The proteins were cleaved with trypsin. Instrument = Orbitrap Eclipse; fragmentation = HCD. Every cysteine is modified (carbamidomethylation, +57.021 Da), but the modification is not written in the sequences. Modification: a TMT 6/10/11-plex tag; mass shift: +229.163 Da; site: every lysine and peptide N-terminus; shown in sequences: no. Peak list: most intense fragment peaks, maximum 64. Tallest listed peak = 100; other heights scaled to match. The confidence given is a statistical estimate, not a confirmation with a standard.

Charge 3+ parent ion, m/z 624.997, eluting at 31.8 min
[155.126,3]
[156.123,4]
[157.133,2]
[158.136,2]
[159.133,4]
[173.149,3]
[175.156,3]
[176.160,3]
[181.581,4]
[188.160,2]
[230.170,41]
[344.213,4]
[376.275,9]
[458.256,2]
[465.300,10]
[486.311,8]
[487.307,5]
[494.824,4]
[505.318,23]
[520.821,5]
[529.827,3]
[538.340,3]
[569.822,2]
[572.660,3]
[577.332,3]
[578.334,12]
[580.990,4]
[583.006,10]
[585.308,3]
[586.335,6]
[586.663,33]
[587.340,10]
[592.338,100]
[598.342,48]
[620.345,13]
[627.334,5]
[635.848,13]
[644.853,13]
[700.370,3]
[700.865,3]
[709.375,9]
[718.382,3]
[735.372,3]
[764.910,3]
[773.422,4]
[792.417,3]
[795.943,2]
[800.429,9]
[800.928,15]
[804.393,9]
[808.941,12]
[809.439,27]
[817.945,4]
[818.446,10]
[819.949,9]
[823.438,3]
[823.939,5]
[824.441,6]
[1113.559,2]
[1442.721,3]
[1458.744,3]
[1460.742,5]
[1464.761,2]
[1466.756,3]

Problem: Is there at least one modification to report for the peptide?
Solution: Yes, phosphorylation on S5.

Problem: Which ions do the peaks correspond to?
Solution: 230.17: whole tag; 344.21: b1; 376.28: y1; 458.26: b2; 486.31: b4^2; 487.31: y2-18; 505.32: y2; 520.82: b5-98^2; 578.33: b6-98^2; 592.34: prec-98^3; 620.35: y3; 635.85: b7-98^2; 700.37: b8-98^2; 700.87: b8-98^2 13C; 735.37: y4; 804.39: y5-98

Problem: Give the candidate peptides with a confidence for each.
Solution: NNKRS[Phospho]DDEK
Posterior probability: 99%

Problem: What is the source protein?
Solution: Uncharacterized protein (PF3D7_0530300, C0H4G8), residues 484 to 492.

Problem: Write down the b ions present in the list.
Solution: b1, b2 and b4.